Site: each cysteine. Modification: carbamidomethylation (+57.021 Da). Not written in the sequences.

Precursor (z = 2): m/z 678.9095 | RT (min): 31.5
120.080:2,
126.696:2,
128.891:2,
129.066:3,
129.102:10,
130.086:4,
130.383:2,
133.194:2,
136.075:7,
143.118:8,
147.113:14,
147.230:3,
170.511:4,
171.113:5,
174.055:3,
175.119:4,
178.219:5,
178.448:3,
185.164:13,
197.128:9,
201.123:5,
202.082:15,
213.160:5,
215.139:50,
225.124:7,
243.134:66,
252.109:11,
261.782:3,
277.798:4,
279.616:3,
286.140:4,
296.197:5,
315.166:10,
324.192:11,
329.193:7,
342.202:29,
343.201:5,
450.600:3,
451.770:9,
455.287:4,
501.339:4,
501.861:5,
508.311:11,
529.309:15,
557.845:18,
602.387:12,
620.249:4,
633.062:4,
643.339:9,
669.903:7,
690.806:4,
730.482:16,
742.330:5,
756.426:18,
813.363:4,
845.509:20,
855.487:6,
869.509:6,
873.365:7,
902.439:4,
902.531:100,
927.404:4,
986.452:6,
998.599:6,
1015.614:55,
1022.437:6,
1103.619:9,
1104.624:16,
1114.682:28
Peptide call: EIVIGN(+0.98)KTQLLK
Certainty: 99%
Lower-ranked matches: none found
Chemical formula: C61H109N15O19 | Precursor mass error: +1.5 ppm | Cleavages seen: 8 of 11 | Precursor neutral mass: 1355.804 Da
Fragment annotation: y8 902.531; b2 243.134; y9 1015.614; a2 215.139; b3 342.202; y10 1114.682; y7 845.509; y10 2+ 557.845; y6 730.482; y1 147.113; int(IV-CO) 185.164; y5 602.387; y9 2+ 508.311; b3-H2O 324.192; y1-H2O 129.102; y8 2+ 451.770; int(IG-CO) 143.118; precursor-H2O 2+ 669.903; b2-H2O 225.124; int(IG) 171.113; int(IV) 213.160; b4 455.287; y1-NH3 130.086; y4 501.339; int(IGN(+0.98)) 286.140

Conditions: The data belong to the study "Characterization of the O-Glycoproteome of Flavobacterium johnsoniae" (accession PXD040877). The sample was taken from Flavobacterium johnsoniae UW101. The proteins were cleaved with trypsin. Data were collected on Orbitrap Fusion Lumos.